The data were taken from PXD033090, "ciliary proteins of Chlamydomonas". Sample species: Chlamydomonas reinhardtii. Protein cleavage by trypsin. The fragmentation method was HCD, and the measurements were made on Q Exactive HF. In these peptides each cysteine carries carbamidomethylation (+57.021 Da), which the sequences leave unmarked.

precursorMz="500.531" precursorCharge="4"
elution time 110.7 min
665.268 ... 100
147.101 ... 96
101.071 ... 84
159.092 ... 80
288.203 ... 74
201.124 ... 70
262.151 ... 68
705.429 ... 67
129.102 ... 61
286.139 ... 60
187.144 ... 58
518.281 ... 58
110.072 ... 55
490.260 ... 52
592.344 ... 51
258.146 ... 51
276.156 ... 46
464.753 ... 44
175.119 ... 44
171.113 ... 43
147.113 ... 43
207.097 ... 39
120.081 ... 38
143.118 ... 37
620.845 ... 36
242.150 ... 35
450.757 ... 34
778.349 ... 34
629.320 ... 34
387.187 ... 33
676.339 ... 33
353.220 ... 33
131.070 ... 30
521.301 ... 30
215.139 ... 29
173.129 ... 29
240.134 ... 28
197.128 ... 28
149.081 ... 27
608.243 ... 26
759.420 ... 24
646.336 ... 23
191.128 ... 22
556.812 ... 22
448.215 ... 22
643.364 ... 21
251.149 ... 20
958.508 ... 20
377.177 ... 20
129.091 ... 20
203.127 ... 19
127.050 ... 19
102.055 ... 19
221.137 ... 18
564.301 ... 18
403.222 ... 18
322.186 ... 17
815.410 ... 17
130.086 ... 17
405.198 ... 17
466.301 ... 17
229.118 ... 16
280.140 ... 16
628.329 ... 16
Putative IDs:
- LGDLAAHLHLAQLQLEEK, probability 99%
Calculated mass: 1998.0898 Da
Backbone bonds with an ion: 11 of 17
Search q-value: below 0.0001
Marked peaks:
| m/z | ion |
|---|---|
| 101.07 | immonium Q |
| 102.06 | immonium E |
| 110.07 | immonium H |
| 129.10 | y1-H2O |
| 130.09 | y1-NH3 |
| 143.12 | a2 |
| 147.11 | y1 |
| 171.11 | b2 |
| 258.15 | a3 |
| 276.16 | y2 |
| 280.14 | int AAH |
| 286.14 | b3 |
| 322.19 | int AHL |
| 387.19 | y3-H2O |
| 405.20 | y3 |
| 464.75 | b9(2+) |
| 518.28 | y4 |
| 521.30 | b10(2+) |
| 556.81 | b11(2+) |
| 620.85 | b12(2+) |
| 628.33 | y5-H2O |
| 629.32 | y5-NH3 |
| 646.34 | y5 |
| 759.42 | y6 |
| 958.51 | y8 |